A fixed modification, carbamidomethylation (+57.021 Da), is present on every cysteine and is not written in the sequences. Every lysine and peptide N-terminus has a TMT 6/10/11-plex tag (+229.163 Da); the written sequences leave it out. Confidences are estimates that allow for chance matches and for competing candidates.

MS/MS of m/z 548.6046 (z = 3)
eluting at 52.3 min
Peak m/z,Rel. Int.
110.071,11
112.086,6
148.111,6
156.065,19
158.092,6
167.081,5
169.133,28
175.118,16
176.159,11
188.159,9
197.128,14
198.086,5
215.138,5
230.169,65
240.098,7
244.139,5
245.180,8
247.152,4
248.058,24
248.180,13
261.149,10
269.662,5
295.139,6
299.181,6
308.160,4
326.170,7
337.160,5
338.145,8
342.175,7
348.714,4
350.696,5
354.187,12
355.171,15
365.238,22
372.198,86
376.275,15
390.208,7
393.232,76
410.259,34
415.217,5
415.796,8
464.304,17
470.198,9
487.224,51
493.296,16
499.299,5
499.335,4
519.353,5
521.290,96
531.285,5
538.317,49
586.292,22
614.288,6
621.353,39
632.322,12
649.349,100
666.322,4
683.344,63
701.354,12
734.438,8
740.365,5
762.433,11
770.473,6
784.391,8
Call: YQQNAEQYGGTR
Confidence: high
Could also be: none in contention
PTMs: only the fixed ones
Calculated monoisotopic mass: 1642.7902 Da
Mass error: +1.1 ppm
Matched intensity: 47%
Protein match: Histone-lysine N-methyltransferase SETD2 (SETD2, Q9BYW2)
Residues: 1286-1297
Protein's organism: Homo sapiens
Order taken from the database: N4-Y8, G9-T11
Explained peaks:
175.118,y1
390.208,y4
393.232,b1
521.290,b2
649.349,b3
158.092,y1-NH3
372.198,y4-H2O
632.322,b3-NH3
365.238,a1
493.296,a2
621.353,a3
112.086,imm. R-NH3
230.169,cleaved tag

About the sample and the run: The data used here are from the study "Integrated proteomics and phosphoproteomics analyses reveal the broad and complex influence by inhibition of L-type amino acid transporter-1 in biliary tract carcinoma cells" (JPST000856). The biological material was derived from Homo sapiens. Experimental condition: strain: KKU-100; material: biliary tract cancer cells; extract: IMAC phosphopeptide enrichment. Enzymatic digestion was performed using trypsin. Measurements were performed with Q Exactive as the instrument.